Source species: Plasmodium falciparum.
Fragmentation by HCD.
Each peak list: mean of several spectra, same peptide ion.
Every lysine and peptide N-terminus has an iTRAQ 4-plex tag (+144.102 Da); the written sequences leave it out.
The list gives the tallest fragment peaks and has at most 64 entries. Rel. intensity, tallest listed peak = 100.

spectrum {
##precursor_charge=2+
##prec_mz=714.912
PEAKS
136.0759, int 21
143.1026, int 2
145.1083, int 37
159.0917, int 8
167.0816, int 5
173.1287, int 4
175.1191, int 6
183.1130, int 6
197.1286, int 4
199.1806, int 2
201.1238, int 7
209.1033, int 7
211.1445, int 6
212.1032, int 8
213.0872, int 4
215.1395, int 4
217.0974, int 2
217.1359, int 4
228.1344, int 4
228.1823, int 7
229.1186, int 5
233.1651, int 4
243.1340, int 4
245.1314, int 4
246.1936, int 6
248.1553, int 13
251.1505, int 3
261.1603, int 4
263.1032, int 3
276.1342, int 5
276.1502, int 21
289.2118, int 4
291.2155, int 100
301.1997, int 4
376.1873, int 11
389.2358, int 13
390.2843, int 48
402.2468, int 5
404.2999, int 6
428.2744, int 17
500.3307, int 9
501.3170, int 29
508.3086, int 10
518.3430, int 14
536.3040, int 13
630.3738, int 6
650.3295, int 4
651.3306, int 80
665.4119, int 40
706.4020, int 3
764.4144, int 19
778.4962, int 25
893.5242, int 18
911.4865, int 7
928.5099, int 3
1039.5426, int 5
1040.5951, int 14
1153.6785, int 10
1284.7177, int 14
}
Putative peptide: MLFDIFQVK - 99%
Modifications: only the fixed ones
Formula: C63[13C]6H109N13[15N]2O15S
Cleavages seen: 8 of 8
Order not shown by the fragments: none
Assigned peaks: [(291.2155, "y1"), (651.3306, "b4"), (390.2843, "y2"), (665.4119, "y4"), (145.1083, "cleaved tag"), (501.3170, "y3-NH3"), (778.4962, "y5"), (276.1502, "b1"), (764.4144, "b5"), (893.5242, "y6"), (518.3430, "y3"), (1040.5951, "y7"), (248.1553, "a1"), (389.2358, "b2"), (536.3040, "b3"), (376.1873, "internal LFD"), (1153.6785, "y8"), (508.3086, "a3"), (500.3307, "y3-H2O"), (201.1238, "internal DI-CO"), (911.4865, "b6"), (276.1342, "internal FQ"), (1039.5426, "b7"), (229.1186, "internal DI"), (261.1603, "internal LF"), (228.1344, "internal QV"), (233.1651, "internal LF-CO"), (706.4020, "precursor-NH3++"), (263.1032, "internal FD")]